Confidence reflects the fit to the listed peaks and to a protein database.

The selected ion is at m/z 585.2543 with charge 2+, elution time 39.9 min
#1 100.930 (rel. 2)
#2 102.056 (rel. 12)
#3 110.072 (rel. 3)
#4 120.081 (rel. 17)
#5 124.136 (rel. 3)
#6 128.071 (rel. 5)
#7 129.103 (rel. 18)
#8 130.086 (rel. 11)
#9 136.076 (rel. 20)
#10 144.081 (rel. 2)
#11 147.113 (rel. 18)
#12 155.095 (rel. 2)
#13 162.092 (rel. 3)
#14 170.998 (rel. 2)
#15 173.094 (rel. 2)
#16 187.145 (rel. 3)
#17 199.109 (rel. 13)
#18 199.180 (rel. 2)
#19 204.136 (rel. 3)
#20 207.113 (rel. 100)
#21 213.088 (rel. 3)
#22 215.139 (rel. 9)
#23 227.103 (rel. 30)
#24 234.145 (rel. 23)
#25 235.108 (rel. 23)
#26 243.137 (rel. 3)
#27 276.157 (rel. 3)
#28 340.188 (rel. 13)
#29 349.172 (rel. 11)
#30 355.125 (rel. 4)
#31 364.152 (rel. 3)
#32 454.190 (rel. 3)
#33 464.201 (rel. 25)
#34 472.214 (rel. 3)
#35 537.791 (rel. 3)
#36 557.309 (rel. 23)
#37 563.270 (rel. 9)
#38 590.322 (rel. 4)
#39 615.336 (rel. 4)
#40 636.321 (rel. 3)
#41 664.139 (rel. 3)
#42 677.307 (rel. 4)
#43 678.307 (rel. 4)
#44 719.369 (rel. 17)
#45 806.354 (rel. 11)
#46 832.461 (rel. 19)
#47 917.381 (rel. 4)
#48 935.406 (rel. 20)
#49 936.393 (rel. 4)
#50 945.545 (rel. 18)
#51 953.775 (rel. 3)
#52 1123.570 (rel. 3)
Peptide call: SFEENVN(deam)DSK, almost certain, 99%
Elemental formula: C48H72N12O22
From protein: Zinc finger FYVE domain-containing protein 16 (ZFYVE16, Q7Z3T8)
Protein positions: 549-558
Protein's organism: Homo sapiens
Annotation:
102.056	immonium E
120.081	immonium F
129.103	y1-H2O
130.086	y1-NH3
147.113	y1
207.113	a2
234.145	y2
235.108	b2
349.172	y3
364.152	b3
464.201	y4
563.270	y5
677.307	y6
806.354	y7
917.381	y8-H2O
935.406	y8

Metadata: The sample analysed here came from Homo sapiens. Recorded for this sample: method: Q Exactive, LC-MS/MS. Protein cleavage by trypsin. The spectra were recorded with HCD fragmentation.